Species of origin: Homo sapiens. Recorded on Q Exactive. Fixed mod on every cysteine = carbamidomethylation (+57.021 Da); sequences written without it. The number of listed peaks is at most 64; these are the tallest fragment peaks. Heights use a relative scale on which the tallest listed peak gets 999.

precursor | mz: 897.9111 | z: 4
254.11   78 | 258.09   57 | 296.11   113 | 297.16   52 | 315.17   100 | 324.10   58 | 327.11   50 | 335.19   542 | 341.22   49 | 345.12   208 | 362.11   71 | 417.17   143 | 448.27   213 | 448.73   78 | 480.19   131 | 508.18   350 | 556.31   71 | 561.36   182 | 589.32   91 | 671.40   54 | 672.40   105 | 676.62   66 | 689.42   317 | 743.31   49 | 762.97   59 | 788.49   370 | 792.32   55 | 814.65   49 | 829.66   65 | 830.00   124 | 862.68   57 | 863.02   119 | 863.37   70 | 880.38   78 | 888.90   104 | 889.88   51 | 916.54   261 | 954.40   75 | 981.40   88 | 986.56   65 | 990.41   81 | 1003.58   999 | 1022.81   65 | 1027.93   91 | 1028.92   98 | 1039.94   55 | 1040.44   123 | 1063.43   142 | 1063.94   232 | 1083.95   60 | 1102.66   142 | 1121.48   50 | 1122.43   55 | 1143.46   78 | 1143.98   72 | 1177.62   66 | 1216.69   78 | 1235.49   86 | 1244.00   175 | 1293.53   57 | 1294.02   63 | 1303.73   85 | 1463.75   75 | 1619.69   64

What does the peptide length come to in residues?
31 residues in total.

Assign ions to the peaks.
y3 at 335.19 | y4 at 448.27 | y5 at 561.36 | y6 at 689.42 | y7 at 788.49 | y8 at 916.54 | y9 at 1003.58 | y10 at 1102.66 | y11 at 1216.69 | y12 at 1303.73 | y13 at 1463.75 | b3 at 345.12 | b4 at 508.18 | b10 at 1122.43 | b16^2+ at 954.40 | b17^2+ at 1027.93 | b18^2+ at 1063.43 | b19^2+ at 1143.46 | b21^2+ at 1244.00 | b21^3+ at 829.66 | b22^2+ at 1293.53 | b22^3+ at 862.68 | y6-18 at 671.40 | y6-17 at 672.40 | y9-17 at 986.56 | b3-18 at 327.11 | b21-17^2+ at 1235.49 | a4 at 480.19 | int. PC at 258.09 | int. CY-28 at 296.11 | int. VSQ-18 at 297.16 | int. VSQ at 315.17 | int. CY at 324.10 | int. VQL at 341.22 | int. CSN at 362.11 | b21^3+ isotope at 830.00 | b22^3+ isotope at 863.02 | b22^3+ 2nd isotope at 863.37 | b18^2+ isotope at 1063.94 | b19^2+ isotope at 1143.98 | b22^2+ isotope at 1294.02

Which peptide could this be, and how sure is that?
SPCYPGEESDKHFMQNFACSNVSQVQLITSK
Probability correct: 0.99

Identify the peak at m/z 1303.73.
The ion y12 gives the peak at m/z 1303.73; it corresponds to the last 12 residues (SNVSQVQLITSK), charge 1+.

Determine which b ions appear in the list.
b3, b4, b10, b16, b17, b18, b19, b21 and b22.

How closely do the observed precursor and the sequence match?
The m/z calculates to 897.9103, so the error is +0.9 ppm.

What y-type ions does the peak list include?
y3, y4, y5, y6, y7, y8, y9, y10, y11, y12 and y13.